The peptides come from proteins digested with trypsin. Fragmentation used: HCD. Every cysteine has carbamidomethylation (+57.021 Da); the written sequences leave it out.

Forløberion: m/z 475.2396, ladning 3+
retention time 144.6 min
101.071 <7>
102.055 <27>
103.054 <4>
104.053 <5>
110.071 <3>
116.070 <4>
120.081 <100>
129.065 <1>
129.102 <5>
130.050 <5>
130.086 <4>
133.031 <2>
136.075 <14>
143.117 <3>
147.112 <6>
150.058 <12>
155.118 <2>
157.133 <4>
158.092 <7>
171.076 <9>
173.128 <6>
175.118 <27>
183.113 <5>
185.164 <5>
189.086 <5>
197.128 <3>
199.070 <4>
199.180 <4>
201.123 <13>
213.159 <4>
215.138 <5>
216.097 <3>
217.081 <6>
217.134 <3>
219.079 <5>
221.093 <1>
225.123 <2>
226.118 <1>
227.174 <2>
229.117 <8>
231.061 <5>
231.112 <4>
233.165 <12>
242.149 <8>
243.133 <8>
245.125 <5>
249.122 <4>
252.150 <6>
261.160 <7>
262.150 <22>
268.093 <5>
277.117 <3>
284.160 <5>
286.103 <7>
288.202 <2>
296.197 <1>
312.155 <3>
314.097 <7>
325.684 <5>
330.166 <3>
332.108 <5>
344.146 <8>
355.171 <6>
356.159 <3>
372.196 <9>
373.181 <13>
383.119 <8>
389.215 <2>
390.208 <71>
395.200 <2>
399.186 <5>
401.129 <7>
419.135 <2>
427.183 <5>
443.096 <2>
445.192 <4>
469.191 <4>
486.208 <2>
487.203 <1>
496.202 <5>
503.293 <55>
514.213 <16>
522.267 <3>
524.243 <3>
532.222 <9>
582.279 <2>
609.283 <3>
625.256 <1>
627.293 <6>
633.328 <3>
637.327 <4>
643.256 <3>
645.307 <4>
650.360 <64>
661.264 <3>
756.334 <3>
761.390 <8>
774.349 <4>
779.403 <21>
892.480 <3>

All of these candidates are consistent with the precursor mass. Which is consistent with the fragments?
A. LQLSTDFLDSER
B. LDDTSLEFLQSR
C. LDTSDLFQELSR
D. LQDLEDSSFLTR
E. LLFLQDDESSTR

B, peptide LDDTSLEFLQSR.

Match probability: 0.99
Peak assignments: imm Q at 101.071 | imm E at 102.055 | imm F at 120.081 | y1-NH3 at 158.092 | int. TS-H2O at 171.076 | y1 at 175.118 | int. TS at 189.086 | int. DT-H2O at 199.070 | a2 at 201.123 | int. LE-CO at 215.138 | int. QS at 216.097 | int. DT at 217.081 | int. LE-H2O at 225.123 | b2 at 229.117 | int. DD at 231.061 | int. FL-CO at 233.165 | int. LQ at 242.149 | int. LE at 243.133 | y2-NH3 at 245.125 | int. EF-CO at 249.122 | y4^2+ at 252.150 | int. FL at 261.160 | y2 at 262.150 | int. EF at 277.117 | int. SLE-H2O at 312.155 | int. DDT-H2O at 314.097 | y5^2+ at 325.684 | int. SLE at 330.166 | int. DDT at 332.108 | b3 at 344.146 | y3-H2O at 372.196 | y3-NH3 at 373.181 | int. FLQ at 389.215 | y3 at 390.208 | b4-H2O at 427.183 | b4 at 445.192 | y4 at 503.293 | b5-H2O at 514.213 | b5 at 532.222 | b6-H2O at 627.293 | y5-NH3 at 633.328 | b6 at 645.307 | y5 at 650.360 | b7-H2O at 756.334 | y6-H2O at 761.390 | b7 at 774.349 | y6 at 779.403 | y7 at 892.480